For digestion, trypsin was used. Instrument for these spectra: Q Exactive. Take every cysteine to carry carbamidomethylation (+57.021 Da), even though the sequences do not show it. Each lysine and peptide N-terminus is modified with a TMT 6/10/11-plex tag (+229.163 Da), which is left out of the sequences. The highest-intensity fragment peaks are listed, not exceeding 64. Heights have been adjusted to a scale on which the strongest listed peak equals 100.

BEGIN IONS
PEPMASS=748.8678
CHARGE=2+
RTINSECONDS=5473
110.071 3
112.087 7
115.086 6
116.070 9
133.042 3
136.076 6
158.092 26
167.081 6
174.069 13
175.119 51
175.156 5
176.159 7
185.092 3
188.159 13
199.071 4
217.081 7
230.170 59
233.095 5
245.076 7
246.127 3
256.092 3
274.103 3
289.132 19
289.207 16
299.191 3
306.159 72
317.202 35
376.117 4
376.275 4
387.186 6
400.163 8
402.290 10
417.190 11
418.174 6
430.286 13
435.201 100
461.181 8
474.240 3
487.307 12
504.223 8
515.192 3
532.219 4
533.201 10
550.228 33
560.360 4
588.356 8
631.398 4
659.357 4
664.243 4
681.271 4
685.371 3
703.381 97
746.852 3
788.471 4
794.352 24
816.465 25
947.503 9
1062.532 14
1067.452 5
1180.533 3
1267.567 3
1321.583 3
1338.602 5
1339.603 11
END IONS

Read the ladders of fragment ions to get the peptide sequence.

Precursor: m/z 748.8678; charge: 2+; neutral mass: 1495.721 Da.

Beginning at water plus a proton (19.018), read the y ions from the C-terminus:
y1 175.119: +156.101 = R
y2 306.159: +131.040 = M
y3 435.201: +129.042 = E
y4 550.228: +115.027 = a gap consistent with D
y5 681.271: +131.043 = M
y6 794.352: +113.081 = L/I
y? 1067.452: +273.100 = possibly C(+57.02) + L/I, or S + W (order not shown)
y? 1180.533: +113.081 = L/I
Taking the last y ion from MH+ leaves 316.20 = S with the terminal +229.16

With a proton (1.007) as the starting point, the b ladder from the N-terminus reads:
b1 317.202: +316.195 = S with the terminal +229.16
b2 430.286: +113.084 = L/I
b3 487.307: +57.021 = G
b4 588.356: +101.049 = T
b5 703.381: +115.025 = D
b6 816.465: +113.084 = L/I
b7 947.503: +131.038 = M
b8 1062.532: +115.029 = a gap consistent with D
The gap from the last b ion to the whole peptide (MH+, less water) is 416.19, which corresponds to an open gap

Combined: SLGTDLM[115.029 Da]EMR. These steps give only the mass of each gap. L stands for leucine or isoleucine, which have the same mass.

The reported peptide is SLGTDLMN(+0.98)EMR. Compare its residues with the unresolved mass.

N(+0.98) weighs 115.027, for the gap of 115.029.
The whole peptide comes to 1495.721 Da, against 1495.721 measured.

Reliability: 99%
Explained peaks: 112.087 immonium R-NH3 | 158.092 y1-NH3 | 175.119 y1 | 199.071 int. TD-H2O | 217.081 int. TD | 230.170 intact tag | 245.076 int. N(+0.98)E | 256.092 int. GTD-H2O | 274.103 int. GTD | 289.132 y2-NH3 | 289.207 a1 | 306.159 y2 | 317.202 b1 | 376.117 int. MN(+0.98)E | 387.186 int. LGTD | 402.290 a2 | 417.190 y3-H2O | 418.174 y3-NH3 | 430.286 b2 | 435.201 y3 | 487.307 b3 | 532.219 y4-H2O | 533.201 y4-NH3 | 550.228 y4 | 560.360 a4 | 588.356 b4 | 664.243 y5-NH3 | 681.271 y5 | 685.371 b5-H2O | 703.381 b5 | 788.471 a6 | 794.352 y6 | 816.465 b6 | 947.503 b7 | 1062.532 b8 | 1067.452 y9 | 1180.533 y10